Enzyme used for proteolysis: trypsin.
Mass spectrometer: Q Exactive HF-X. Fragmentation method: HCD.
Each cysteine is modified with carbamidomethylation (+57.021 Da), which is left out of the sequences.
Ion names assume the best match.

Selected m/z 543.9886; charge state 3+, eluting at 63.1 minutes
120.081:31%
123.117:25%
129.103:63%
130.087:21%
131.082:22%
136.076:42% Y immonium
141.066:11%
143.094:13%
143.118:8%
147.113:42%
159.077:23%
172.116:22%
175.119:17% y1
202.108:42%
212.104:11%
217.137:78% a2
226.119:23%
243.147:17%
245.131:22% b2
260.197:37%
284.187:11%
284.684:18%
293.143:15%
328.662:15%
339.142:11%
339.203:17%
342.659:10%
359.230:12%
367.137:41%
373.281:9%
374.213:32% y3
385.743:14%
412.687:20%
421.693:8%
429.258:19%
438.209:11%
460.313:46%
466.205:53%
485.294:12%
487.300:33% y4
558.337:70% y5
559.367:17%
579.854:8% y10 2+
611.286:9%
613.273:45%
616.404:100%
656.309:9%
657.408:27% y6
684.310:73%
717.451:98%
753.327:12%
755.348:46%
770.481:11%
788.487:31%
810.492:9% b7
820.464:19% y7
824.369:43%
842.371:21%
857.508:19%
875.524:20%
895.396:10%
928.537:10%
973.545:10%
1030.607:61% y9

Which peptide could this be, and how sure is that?
MLLNKPIYVALAQR, 99%

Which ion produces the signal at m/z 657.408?
Identity of m/z 657.408: y6 - the last 6 residues (VALAQR), charge 1+.

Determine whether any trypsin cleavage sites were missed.
No missed sites.

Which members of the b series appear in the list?
b2 and b7.